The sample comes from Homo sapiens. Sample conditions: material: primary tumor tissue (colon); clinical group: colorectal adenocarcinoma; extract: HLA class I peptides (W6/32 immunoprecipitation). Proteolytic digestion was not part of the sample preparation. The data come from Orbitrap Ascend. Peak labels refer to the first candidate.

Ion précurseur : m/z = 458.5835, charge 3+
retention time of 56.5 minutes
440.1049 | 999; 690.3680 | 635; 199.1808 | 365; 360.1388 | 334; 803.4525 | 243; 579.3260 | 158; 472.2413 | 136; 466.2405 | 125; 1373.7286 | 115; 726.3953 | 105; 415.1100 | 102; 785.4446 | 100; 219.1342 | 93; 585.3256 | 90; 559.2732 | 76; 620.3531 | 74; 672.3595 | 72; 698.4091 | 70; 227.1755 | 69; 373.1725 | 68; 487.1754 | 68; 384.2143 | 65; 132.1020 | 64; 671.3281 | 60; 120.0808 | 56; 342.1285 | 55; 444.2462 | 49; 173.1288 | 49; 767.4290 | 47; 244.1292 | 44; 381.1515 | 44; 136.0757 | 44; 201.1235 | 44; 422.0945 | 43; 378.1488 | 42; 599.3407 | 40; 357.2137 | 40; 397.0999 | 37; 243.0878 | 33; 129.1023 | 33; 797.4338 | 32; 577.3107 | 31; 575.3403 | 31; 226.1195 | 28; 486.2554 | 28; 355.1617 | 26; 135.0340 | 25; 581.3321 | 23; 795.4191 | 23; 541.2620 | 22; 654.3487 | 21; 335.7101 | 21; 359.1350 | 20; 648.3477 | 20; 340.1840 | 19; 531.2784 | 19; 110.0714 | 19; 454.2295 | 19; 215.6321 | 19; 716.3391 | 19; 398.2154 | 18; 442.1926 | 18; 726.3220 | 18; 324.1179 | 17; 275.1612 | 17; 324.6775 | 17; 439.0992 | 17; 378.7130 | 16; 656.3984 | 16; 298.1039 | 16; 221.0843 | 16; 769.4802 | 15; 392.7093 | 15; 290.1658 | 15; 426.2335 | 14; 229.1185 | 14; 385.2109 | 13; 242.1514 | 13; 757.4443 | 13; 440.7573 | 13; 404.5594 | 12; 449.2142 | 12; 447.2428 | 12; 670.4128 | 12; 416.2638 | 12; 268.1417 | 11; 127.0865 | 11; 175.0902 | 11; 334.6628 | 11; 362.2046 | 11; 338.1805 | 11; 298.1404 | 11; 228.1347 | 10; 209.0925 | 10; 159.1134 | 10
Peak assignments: immonium F (120.0808); immonium Y (136.0757); b(3)-H2O^2 (215.6321); y(4)^2 (290.1658); b(5)^2 (324.6775); y(2) (338.1805); b(6)^2 (398.2154); y(3)-NH3 (449.2142); y(3) (466.2405); b(4) (577.3107); y(4) (579.3260); a(5) (620.3531); b(5) (648.3477); y(5) (726.3953); b(6) (795.4191); y(6) (797.4338); prec (1373.7286)
Best candidate: RKYEAFLQRY - highly likely
Molecular formula: C64H96N18O16
Calculated monoisotopic mass: 1372.7252 Da
Cleavages seen: 5 of 9
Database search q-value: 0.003
Taxon: Homo sapiens
Precursor neutral mass: 1372.729 Da
Order not fixed by the main ion series: R1-E4, R9-Y10